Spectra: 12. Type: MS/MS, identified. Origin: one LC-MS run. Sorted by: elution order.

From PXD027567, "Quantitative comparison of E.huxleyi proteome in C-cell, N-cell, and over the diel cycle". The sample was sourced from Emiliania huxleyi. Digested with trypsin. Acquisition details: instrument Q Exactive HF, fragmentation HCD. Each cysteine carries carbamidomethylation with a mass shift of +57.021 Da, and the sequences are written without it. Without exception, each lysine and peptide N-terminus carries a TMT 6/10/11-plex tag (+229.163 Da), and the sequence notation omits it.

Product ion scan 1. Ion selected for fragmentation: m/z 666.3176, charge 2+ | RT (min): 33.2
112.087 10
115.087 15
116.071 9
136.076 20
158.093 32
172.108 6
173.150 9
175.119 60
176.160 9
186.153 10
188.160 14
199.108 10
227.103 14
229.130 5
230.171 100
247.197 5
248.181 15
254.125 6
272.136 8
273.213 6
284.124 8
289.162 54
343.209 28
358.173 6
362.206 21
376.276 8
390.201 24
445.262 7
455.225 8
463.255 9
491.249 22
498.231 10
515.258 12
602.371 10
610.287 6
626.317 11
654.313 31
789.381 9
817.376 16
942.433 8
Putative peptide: CTYYPEGGR [firm]
PTMs: only the fixed ones; Molecular formula: C55[13C]4H87N14[15N]O18S; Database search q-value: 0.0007; From protein: Citrate synthase (EMIHUDRAFT_467883, R1FBN4); Location: 217-225
Fragment matches: cleaved tag at 230.171, y1 at 175.119, y3 at 289.162, y1-NH3 at 158.093, b3 at 654.313, b1 at 390.201, b2 at 491.249, a1 at 362.206, Imm-Y at 136.076, b4 at 817.376, internal PE at 227.103, y5 at 515.258, a3 at 626.317, internal PE-CO at 199.108, y5-NH3 at 498.231, Imm-R-NH3 at 112.087, a4 at 789.381, a2 at 463.255, y3-NH3 at 272.136, internal PEG at 284.124, y8 at 942.433

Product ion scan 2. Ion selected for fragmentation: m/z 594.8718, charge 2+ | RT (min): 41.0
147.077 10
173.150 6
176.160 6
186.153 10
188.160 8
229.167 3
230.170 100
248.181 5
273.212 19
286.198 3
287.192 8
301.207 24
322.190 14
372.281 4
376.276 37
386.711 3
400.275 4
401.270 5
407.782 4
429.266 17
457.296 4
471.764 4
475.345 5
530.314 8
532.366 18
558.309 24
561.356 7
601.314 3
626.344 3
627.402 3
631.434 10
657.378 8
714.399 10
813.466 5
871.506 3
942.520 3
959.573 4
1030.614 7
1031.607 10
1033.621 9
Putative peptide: AQEVGVK [firm]
PTMs: only the fixed ones; Molecular formula: C47[13C]8H95N11[15N]2O15; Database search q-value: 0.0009
Fragment matches: cleaved tag at 230.170, y1 at 376.276, b1 at 301.207, b3 at 558.309, a1 at 273.212, y3 at 532.366, b2 at 429.266, y4 at 631.434, b5 at 714.399, b4 at 657.378, a3 at 530.314, a2 at 401.270, b6 at 813.466, y2 at 475.345, y6-NH3 at 871.506

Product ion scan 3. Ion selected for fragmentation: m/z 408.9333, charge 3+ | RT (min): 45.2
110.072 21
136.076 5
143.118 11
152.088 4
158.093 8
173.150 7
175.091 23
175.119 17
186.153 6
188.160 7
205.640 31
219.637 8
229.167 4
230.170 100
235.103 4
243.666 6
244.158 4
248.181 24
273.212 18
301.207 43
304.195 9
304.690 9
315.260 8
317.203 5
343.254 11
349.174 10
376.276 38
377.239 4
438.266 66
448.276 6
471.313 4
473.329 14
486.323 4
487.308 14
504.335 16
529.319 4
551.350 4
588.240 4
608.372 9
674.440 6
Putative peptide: AHIGIQK [firm]
PTMs: only the fixed ones; Molecular formula: C50[13C]8H99N13[15N]2O13; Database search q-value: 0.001
Fragment matches: cleaved tag at 230.170, b2 at 438.266, b1 at 301.207, y1 at 376.276, Imm-H at 110.072, a1 at 273.212, y2 at 504.335, y2-NH3 at 487.308, b4 at 608.372, b4++ at 304.690, b2++ at 219.637, y4 at 674.440, y2-NH3++ at 244.158, b3 at 551.350, y2-H2O at 486.323

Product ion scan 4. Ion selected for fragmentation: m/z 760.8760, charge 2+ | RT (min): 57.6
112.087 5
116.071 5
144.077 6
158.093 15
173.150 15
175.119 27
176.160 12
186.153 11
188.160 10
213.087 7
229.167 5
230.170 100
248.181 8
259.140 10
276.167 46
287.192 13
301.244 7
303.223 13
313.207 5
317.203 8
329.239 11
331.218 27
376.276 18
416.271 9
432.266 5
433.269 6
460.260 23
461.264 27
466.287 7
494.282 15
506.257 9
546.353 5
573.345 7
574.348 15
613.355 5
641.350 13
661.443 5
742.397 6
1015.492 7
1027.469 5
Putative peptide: TYFTSGETETR [firm]
PTMs: only the fixed ones; Molecular formula: C63[13C]4H102N15[15N]O24; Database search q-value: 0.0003
Fragment matches: cleaved tag at 230.170, y2 at 276.167, y1 at 175.119, b1 at 331.218, y1-NH3 at 158.093, b2 at 494.282, a1 at 303.223, b3 at 641.350, y2-NH3 at 259.140, y4 at 506.257, a2 at 466.287, b7 at 1015.492, b4 at 742.397, a3 at 613.355, y9 at 1027.469, Imm-R-NH3 at 112.087

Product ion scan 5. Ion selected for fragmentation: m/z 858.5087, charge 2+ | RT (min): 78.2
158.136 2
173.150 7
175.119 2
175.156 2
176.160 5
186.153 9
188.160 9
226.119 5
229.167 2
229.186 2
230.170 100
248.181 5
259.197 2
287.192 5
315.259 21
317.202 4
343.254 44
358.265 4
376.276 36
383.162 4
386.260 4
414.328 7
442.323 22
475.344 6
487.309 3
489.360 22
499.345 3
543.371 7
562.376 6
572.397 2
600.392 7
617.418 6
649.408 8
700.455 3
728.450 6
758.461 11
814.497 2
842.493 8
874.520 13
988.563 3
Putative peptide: LVTGQNPQSSVK [firm]
PTMs: only the fixed ones; Molecular formula: C69[13C]8H132N18[15N]2O23; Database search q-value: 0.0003; From protein: DJ-1/PfpI domain-containing protein (EMIHUDRAFT_439085, R1EJ29); Location: 199-210
Fragment matches: cleaved tag at 230.170, b1 at 343.254, y1 at 376.276, b2 at 442.323, a1 at 315.259, y6 at 874.520, y4 at 649.408, b6 at 842.493, b3 at 543.371, b4 at 600.392, a2 at 414.328, b5 at 728.450, y2 at 475.344, y3 at 562.376, internal PQ at 226.119, y1-H2O at 358.265, a5 at 700.455, y7 at 988.563, a6 at 814.497, a4 at 572.397

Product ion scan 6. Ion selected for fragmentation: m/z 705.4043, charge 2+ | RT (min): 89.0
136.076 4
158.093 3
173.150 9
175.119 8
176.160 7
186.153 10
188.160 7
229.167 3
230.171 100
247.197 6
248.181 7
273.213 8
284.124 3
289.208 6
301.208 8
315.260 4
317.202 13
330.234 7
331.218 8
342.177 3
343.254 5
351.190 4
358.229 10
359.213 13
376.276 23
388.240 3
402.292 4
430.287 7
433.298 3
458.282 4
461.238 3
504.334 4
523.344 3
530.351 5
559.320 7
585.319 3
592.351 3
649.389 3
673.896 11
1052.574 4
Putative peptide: ACQGFLQK [good]
PTMs: only the fixed ones; Molecular formula: C57[13C]8H106N14[15N]2O16S; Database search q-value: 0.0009; From protein: Uncharacterized protein (EMIHUDRAFT_434874, R1CYA3); Location: 67-74
Fragment matches: cleaved tag at 230.171, y1 at 376.276, a1 at 273.213, b1 at 301.208, y2 at 504.334, b2 at 461.238

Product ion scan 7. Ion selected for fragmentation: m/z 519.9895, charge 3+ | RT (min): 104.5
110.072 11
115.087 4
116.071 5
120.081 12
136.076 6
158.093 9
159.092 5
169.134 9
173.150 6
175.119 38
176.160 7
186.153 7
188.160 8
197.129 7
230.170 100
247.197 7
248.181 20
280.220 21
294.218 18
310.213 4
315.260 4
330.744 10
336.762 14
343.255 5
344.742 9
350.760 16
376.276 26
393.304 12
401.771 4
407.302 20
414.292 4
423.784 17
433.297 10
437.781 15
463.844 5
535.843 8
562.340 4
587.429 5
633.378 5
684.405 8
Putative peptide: KTWPVLAER [firm]
PTMs: only the fixed ones; Molecular formula: C67[13C]8H122N16[15N]2O17; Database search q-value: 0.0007
Fragment matches: cleaved tag at 230.170, y1 at 175.119, b1++ at 294.218, b3++ at 437.781, b2++ at 344.742, y1-NH3 at 158.093, y6 at 684.405, b5++ at 535.843, Imm-W at 159.092, b1 at 587.429, internal PVL at 310.213

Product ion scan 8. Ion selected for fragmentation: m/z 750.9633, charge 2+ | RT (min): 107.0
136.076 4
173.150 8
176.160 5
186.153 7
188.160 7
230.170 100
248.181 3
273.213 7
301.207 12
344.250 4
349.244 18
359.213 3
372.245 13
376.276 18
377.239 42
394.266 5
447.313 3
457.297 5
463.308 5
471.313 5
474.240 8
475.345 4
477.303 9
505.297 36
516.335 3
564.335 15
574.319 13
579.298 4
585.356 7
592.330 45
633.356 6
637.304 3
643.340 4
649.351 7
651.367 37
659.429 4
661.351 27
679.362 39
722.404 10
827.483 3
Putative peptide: AAVNLEAQVK [good]
PTMs: only the fixed ones; Molecular formula: C61[13C]8H119N15[15N]2O19; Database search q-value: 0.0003
Fragment matches: cleaved tag at 230.170, y1 at 376.276, b2 at 372.245, b1 at 301.207, b4 at 585.356, a1 at 273.213, b3 at 471.313, a2 at 344.250, y2 at 475.345, b6 at 827.483

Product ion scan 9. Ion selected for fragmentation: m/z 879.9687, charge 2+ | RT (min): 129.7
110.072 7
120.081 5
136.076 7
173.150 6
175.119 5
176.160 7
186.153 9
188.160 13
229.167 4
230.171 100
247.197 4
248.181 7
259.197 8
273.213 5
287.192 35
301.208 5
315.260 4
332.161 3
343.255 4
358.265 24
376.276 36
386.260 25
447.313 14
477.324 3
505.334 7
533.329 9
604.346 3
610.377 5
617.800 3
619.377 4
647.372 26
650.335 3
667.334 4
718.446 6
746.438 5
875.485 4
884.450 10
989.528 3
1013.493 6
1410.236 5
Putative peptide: GVFNVEGGCYAK [firm]
PTMs: only the fixed ones; Molecular formula: C73[13C]8H125N17[15N]2O22S; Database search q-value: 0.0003; From protein: phosphoenolpyruvate carboxykinase (ATP) (PEPCK_1, R1EG52); Location: 296-307
Fragment matches: cleaved tag at 230.171, y1 at 376.276, b1 at 287.192, b4 at 647.372, b2 at 386.260, a2 at 358.265, y2 at 447.313, y6 at 884.450, b3 at 533.329, a1 at 259.197, Imm-Y at 136.076, a3 at 505.334, a5 at 718.446, y7 at 1013.493, b5 at 746.438, Imm-F at 120.081, y3 at 610.377, b6 at 875.485, a4 at 619.377, b8 at 989.528

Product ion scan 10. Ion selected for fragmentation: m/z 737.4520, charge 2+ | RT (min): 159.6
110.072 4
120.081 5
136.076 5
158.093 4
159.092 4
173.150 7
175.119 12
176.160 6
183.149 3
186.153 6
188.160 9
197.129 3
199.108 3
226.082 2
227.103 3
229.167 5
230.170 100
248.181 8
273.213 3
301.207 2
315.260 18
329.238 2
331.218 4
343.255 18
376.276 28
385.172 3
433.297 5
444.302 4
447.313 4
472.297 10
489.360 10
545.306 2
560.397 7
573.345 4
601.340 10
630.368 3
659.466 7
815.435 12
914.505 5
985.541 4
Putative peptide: IEEVDVALK [firm]
PTMs: only the fixed ones; Molecular formula: C61[13C]8H118N12[15N]2O20; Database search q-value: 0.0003
Fragment matches: cleaved tag at 230.170, y1 at 376.276, b1 at 343.255, a1 at 315.260, b5 at 815.435, b3 at 601.340, y2 at 489.360, b2 at 472.297, y4 at 659.466, y3 at 560.397, b6 at 914.505, b7 at 985.541, a3 at 573.345, a2 at 444.302

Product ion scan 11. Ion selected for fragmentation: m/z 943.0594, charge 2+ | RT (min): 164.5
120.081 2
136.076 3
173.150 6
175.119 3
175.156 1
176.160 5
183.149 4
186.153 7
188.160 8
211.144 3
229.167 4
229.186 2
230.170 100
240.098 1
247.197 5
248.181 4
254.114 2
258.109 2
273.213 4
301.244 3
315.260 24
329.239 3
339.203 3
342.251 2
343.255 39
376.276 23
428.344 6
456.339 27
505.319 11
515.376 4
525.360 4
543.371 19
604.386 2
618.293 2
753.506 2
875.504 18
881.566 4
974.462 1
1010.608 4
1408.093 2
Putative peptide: LLSPLQEPSSVEK [firm]
PTMs: only the fixed ones; Molecular formula: C79[13C]8H147N17[15N]2O26; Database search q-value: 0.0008
Fragment matches: cleaved tag at 230.170, b1 at 343.255, b2 at 456.339, a1 at 315.260, y1 at 376.276, b3 at 543.371, y6 at 875.504, y2 at 505.319, a2 at 428.344, internal PL-CO at 183.149, a3 at 515.376, b6 at 881.566, b3-H2O at 525.360, b7 at 1010.608, internal PL at 211.144, internal PLQ at 339.203, y3 at 604.386, internal QE at 258.109, b5 at 753.506, internal QE-H2O at 240.098

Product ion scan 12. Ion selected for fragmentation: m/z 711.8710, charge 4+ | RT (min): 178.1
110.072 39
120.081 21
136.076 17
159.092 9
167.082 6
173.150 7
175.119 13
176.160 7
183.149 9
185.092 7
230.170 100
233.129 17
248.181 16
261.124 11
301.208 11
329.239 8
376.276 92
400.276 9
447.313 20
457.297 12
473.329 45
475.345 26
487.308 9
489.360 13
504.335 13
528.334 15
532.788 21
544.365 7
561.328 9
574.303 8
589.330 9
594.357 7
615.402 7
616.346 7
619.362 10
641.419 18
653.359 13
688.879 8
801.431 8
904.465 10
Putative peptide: AVGHINNELQAIVGM[Oxidation]CCLDQK [firm]
PTMs: oxidation on M15; Molecular formula: C114[13C]8H204N32[15N]2O37S3; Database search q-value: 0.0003
Fragment matches: cleaved tag at 230.170, y1 at 376.276, Imm-H at 110.072, b8++ at 532.788, b10++ at 653.359, y2 at 504.335, b3 at 457.297, b1 at 301.208, y3 at 619.362, y2-NH3 at 487.308, b9++ at 589.330, b2 at 400.276, b11++ at 688.879, b4 at 594.357